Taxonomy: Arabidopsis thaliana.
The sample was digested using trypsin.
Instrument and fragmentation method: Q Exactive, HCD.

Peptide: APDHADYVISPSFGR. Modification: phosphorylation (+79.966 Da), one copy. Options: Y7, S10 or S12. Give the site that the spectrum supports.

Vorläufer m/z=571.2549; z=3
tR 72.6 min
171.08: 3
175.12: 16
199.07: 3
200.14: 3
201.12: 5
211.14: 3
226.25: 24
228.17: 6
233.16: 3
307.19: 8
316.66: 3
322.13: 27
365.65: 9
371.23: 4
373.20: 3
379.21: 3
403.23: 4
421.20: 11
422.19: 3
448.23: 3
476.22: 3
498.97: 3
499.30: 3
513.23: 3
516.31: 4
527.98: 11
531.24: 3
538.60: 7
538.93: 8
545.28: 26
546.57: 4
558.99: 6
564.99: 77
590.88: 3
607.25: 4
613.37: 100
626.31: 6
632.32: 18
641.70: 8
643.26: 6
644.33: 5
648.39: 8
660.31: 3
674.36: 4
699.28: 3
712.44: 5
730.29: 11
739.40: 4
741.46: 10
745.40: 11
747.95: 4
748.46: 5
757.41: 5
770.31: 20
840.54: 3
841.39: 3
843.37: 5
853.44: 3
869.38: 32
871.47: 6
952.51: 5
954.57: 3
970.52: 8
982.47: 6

It is on S12, making the peptide APDHADYVISPS[Phospho]FGR. S12, not S10, is consistent with y5^2 at 322.13 and y5 at 643.26. Localization to S12 is in line with y5^2 at 322.13, b7 at 770.31 and b8 at 869.38; localization to Y7 is not.

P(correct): 0.99
Interpreted peaks:
175.12: y1
316.66: y6-98^2
322.13: y5^2
365.65: y6^2
373.20: y7-98^2
379.21: y3
422.19: y7^2
448.23: y4-98
538.60: precursor-98^3
538.93: precursor-98^3 isotope
545.28: y5-98
607.25: b6
632.32: y6-98
643.26: y5
699.28: internal PDHADY
730.29: y6
745.40: y7-98
770.31: b7
841.39: a8
843.37: y7
869.38: b8
982.47: b9
Probable co-eluting peptide: ESAKDIINVKPLIDR, 3+, precursor 571.00. Ions: y3 403.23, y4 516.31, b5 531.24, y5 613.37, b6 644.33, y6 741.46, b7 757.41, y7 840.54, y8 954.57, b9 970.52